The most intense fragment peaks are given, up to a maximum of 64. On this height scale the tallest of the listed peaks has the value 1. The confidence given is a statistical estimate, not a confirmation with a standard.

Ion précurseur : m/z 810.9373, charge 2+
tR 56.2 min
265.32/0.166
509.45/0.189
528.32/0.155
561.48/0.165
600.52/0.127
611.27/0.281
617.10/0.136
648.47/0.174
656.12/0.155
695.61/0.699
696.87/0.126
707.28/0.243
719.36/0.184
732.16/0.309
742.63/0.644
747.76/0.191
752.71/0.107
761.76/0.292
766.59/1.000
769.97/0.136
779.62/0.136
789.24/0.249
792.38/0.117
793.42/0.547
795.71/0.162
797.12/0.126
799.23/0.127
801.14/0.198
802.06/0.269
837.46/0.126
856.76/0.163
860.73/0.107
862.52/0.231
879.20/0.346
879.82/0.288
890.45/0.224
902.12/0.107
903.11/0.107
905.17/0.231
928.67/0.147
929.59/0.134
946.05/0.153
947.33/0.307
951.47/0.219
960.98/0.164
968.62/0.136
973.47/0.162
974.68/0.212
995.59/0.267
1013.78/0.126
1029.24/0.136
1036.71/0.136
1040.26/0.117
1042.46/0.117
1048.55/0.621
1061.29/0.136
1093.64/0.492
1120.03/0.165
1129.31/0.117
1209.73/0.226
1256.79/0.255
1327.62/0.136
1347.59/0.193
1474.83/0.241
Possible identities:
1) ISQQATLLASNEAFK, 90%
Theoretical neutral mass: 1619.8519 Da | Share of listed intensity explained: 34% | Bond coverage: 7 of 14 | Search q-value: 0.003 | Source protein: B-cell receptor-associated protein 31 (BCAP31, P51572) | Location: 123-137 | Protein's organism: Homo sapiens | Observed mass: 1619.860 Da | Specificity: one end was not made by the enzyme
Fragment assignments: b5 (528.32) | y6 (695.61) | b7 (742.63) | y7 (766.59) | precursor-H2O²⁺ (802.06) | y8-NH3 (862.52) | y8 (879.82) | y9-H2O (974.68) | b10-H2O (995.59) | b10 (1013.78) | y10 (1093.64) | b12 (1256.79) | b14 (1474.83)

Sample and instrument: Biological source: Homo sapiens. Whole-cell proteome, label-free LC-MS/MS on an LTQ Orbitrap; samples apparently fractionated before analysis. Sample details: strain: PC-3; material: cells; health: lung adenocarcinoma. The protein sample was treated with trypsin for digestion. Instrument: LTQ Orbitrap (fragmentation by CID). Low-resolution MS/MS; allow 0.5 m/z on fragment masses.